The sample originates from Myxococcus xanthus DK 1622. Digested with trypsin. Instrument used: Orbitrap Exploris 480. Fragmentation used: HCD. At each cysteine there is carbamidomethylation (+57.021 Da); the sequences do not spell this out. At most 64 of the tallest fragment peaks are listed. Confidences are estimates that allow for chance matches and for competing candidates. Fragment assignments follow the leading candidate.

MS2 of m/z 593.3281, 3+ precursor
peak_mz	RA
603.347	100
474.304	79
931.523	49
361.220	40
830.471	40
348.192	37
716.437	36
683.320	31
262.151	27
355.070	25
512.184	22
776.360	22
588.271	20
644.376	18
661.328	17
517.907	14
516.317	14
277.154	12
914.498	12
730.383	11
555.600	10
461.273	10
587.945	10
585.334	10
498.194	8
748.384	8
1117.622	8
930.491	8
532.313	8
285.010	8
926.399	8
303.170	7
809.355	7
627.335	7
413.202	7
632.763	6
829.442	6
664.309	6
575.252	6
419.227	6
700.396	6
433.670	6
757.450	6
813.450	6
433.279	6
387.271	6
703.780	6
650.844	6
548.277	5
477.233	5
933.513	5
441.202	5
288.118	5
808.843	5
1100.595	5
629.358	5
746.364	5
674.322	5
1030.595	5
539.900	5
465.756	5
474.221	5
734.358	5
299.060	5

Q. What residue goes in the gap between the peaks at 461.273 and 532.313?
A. A difference of 71.040 is observed; it matches alanine (A), residue mass 71.037.

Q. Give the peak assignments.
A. 262.151 -> y2, 277.154 -> int(YL), 288.118 -> int(AES), 348.192 -> b3, 361.220 -> y3, 419.227 -> int(AYLA), 433.279 -> a4, 461.273 -> b4, 474.304 -> y4, 477.233 -> int(YLAE), 532.313 -> b5, 585.334 -> y5-H2O, 603.347 -> y5, 650.844 -> y12-NH3++, 716.437 -> y6, 730.383 -> b7-H2O, 748.384 -> b7, 813.450 -> y7-NH3, 829.442 -> b8-H2O, 830.471 -> y7, 914.498 -> y8-NH3, 930.491 -> b9-H2O, 931.523 -> y8, 1030.595 -> y9, 1100.595 -> y10-NH3, 1117.622 -> y10

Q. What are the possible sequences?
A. LAYLAESVTNLELVSR (very strong)

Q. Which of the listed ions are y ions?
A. y2, y3, y4, y5, y6, y7, y8, y9 and y10.

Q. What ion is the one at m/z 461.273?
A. The peak at m/z 461.273 is the ion b4, which here means the first 4 residues (LAYL), charge 1+.

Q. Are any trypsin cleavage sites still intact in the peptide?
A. None were missed.

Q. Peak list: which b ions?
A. b3, b4, b5 and b7.